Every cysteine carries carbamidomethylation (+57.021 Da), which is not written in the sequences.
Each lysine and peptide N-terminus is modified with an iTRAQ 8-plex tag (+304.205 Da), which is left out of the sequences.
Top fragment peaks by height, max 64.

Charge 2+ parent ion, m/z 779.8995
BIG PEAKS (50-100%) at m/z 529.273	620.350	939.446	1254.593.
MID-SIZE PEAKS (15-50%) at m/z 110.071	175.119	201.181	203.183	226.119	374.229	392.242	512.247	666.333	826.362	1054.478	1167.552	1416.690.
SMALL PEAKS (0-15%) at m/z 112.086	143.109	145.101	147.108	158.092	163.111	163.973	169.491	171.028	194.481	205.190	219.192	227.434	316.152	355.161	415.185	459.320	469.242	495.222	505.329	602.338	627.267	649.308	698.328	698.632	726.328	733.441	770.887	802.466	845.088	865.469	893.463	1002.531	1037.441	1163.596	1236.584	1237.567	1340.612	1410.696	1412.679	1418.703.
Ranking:
  SLDICHPQER [near certain]
Mods: only the fixed ones
Monoisotopic mass: 1557.7876 Da
Error: -2.0 ppm
Share of listed intensity explained: 55%
Backbone bonds with an ion: 7 of 9
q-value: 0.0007
Measured neutral mass: 1557.784 Da
Peak annotations:
ion	m/z
y1	175.119
y4	529.273
y5	666.333
y6	826.362
y7	939.446
y8	1054.478
y9	1167.552
b1	392.242
b2	505.329
b3	620.350
b4	733.441
b5	893.463
y1-NH3	158.092
y4-NH3	512.247
y5-NH3	649.308
y8-NH3	1037.441
b3-H2O	602.338
a5	865.469
precursor-H2O++	770.887
int PQ	226.119
int PQE	355.161
imm. H	110.071
imm. R-NH3	112.086

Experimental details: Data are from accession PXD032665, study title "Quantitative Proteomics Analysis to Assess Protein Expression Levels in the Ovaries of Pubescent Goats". The sample was prepared from Capra hircus. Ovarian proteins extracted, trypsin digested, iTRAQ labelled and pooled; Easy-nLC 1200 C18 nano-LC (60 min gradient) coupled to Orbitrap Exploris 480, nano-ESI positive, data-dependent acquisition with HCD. Experimental condition: strain: Anhui white goat; material: ovary; itraq mix: prepubertal and pubertal ovaries. Cleavage enzyme: trypsin.